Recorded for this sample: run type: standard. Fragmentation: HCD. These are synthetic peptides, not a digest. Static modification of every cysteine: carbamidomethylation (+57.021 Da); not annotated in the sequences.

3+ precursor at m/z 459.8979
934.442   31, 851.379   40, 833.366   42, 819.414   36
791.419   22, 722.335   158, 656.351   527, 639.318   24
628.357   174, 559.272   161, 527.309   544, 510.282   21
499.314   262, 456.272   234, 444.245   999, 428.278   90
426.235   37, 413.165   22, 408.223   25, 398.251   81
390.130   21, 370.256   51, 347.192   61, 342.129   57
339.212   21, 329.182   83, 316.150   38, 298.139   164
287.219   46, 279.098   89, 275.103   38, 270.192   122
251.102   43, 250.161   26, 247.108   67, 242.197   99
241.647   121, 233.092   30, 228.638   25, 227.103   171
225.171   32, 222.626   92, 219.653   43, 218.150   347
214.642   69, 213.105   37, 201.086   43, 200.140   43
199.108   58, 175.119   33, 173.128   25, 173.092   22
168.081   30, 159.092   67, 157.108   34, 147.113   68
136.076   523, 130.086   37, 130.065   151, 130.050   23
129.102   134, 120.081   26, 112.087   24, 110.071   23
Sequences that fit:
- RIWAEYDPEAK | 99%
Theoretical neutral mass: 1376.6725 Da; Mass error: -0.4 ppm; Intensity explained: 84%; Bond coverage: 9 of 10; Measured neutral mass: 1376.672 Da; Order not fixed by the main ion series: R1-I2
Fragment annotation:
934.442   31 (b7), 851.379   40 (y7), 833.366   42 (y7-H2O), 819.414   36 (b6)
791.419   22 (a6), 722.335   158 (y6), 656.351   527 (b5), 639.318   24 (n/a)
628.357   174 (a5), 559.272   161 (y5), 527.309   544 (b4), 510.282   21 (b4-NH3)
499.314   262 (a4), 456.272   234 (b3), 444.245   999 (y4), 428.278   90 (a3)
426.235   37 (y4-H2O), 413.165   22 (internal DPEA), 408.223   25 (n/a), 398.251   81 (n/a)
390.130   21 (n/a), 370.256   51 (n/a), 347.192   61 (y3), 342.129   57 (internal DPE)
339.212   21 (n/a), 329.182   83 (y3-H2O), 316.150   38 (n/a), 298.139   164 (internal PEA)
287.219   46 (n/a), 279.098   89 (internal YD), 275.103   38 (n/a), 270.192   122 (b2)
251.102   43 (internal YD-CO), 250.161   26 (n/a), 247.108   67 (n/a), 242.197   99 (a2)
241.647   121 (n/a), 233.092   30 (n/a), 228.638   25 (b3²⁺), 227.103   171 (internal PE)
225.171   32 (n/a), 222.626   92 (y4²⁺), 219.653   43 (n/a), 218.150   347 (y2)
214.642   69 (n/a), 213.105   37 (n/a), 201.086   43 (internal AE), 200.140   43 (y2-H2O)
199.108   58 (internal PE-CO), 175.119   33 (n/a), 173.128   25 (n/a), 173.092   22 (internal AE-CO)
168.081   30 (n/a), 159.092   67 (imm W), 157.108   34 (n/a), 147.113   68 (y1)
136.076   523 (imm Y), 130.086   37 (y1-NH3), 130.065   151 (n/a), 130.050   23 (n/a)
129.102   134 (y1-H2O), 120.081   26 (n/a), 112.087   24 (imm R-NH3), 110.071   23 (n/a)